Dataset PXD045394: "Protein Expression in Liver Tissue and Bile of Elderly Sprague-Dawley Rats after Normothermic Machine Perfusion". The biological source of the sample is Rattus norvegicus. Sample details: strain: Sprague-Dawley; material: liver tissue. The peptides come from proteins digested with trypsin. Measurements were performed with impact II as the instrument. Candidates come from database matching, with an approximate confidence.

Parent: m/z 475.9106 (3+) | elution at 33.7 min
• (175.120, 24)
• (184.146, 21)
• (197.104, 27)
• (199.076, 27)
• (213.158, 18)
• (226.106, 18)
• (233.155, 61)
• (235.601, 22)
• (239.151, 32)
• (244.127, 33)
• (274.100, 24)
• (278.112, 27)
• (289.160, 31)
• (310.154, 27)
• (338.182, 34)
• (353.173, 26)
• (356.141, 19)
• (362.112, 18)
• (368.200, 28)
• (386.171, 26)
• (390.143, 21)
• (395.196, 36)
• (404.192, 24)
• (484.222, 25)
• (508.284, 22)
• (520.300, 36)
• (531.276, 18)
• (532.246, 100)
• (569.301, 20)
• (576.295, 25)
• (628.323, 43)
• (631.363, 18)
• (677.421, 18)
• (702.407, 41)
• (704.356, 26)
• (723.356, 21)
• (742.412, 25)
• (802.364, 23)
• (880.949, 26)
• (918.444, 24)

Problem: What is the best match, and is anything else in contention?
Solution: AVSHLVTWQDNR - 0.99

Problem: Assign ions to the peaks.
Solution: 175.120 is y(1), 289.160 is y(2), 338.182 is internal SHL, 386.171 is y(3)-H2O, 404.192 is y(3), 508.284 is b(5), 532.246 is y(4), 628.323 is y(10)(2+), 802.364 is y(6)-NH3, 918.444 is y(7)

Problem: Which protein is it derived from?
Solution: Sedoheptulokinase (Shpk, A6HGI8), residues 118 to 129; the same sequence is also encoded elsewhere (other genes: 1).

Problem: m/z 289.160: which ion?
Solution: Peak m/z 289.160 -> y(2): the last 2 residues (NR), charge 1+.

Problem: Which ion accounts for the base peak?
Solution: The peak at m/z 532.246 is assigned to y(4), which represents the last 4 residues (QDNR), charge 1+.

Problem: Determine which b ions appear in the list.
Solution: b5.